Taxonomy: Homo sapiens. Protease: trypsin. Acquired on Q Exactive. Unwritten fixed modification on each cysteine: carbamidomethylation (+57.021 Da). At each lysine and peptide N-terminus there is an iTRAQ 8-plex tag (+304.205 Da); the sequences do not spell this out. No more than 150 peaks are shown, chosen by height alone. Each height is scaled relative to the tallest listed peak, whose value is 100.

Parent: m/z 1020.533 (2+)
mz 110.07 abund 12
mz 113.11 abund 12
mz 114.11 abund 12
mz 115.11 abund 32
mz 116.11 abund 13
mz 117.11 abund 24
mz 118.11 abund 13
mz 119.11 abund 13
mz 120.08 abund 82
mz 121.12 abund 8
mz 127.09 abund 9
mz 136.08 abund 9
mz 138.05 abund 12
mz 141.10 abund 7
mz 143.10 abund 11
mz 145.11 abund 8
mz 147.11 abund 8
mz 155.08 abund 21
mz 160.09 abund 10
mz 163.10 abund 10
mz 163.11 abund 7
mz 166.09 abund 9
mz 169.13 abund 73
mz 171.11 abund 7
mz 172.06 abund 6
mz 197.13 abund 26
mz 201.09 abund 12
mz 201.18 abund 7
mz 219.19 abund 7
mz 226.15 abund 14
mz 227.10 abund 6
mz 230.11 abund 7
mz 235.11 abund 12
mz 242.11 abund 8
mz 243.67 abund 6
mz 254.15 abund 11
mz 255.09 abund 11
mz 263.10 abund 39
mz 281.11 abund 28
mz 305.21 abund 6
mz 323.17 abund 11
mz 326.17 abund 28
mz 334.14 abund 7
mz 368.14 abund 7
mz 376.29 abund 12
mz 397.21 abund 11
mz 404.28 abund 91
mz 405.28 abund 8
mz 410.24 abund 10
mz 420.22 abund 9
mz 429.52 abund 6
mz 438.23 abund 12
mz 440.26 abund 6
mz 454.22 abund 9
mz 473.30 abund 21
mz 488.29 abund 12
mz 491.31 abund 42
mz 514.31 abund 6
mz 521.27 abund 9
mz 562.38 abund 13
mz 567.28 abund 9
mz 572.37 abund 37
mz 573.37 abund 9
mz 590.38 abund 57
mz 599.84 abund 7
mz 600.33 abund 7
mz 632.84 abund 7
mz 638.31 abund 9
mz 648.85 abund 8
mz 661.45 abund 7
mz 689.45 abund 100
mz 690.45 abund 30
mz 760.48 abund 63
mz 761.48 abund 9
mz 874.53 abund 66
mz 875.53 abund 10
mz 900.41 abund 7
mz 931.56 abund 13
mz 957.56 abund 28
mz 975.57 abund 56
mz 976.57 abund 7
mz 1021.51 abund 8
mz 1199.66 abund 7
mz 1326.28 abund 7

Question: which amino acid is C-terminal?
Phenylalanine, F.

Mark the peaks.
y1 +F at 166.09; y2 +D at 281.11; b1 +V at 404.28; b2 +S at 491.31; b3 +V at 590.38; b4 +V at 689.45; b5 +A at 760.48; b6 +N at 874.53; b7 +T at 975.57; y2-H2O at 263.10; b2-H2O at 473.30; b3-H2O at 572.37; b7-H2O at 957.56; b10-NH3 at 1199.66; a1 at 376.29; a3 at 562.38; a4 at 661.45; internal-GP-CO at 127.09; internal-GP at 155.08; internal-PV-CO at 169.13; internal-VA at 171.11; internal-PV at 197.13; internal-EA at 201.09; internal-PSG at 242.11; internal-GPV at 254.15; internal-PVE at 326.17; internal-AFD at 334.14; internal-PVEA at 397.21; internal-PSGPV at 438.23; internal-PSGPVE at 567.28; tag ion at 305.21; reporter ion at 113.11; reporter ion at 114.11; reporter ion at 115.11; reporter ion at 116.11; reporter ion at 117.11; reporter ion at 118.11; reporter ion at 119.11; reporter ion at 121.12; b1 13C at 405.28; b3-H2O 13C at 573.37; b4 13C at 690.45; b5 13C at 761.48; b6 13C at 875.53; b7 13C at 976.57

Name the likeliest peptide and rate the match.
{"VSVVANTPSGPVEAFDF": 0.99}

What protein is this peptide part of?
Collagen alpha-3(VI) chain (COL6A3, P12111), residues 1887 to 1903.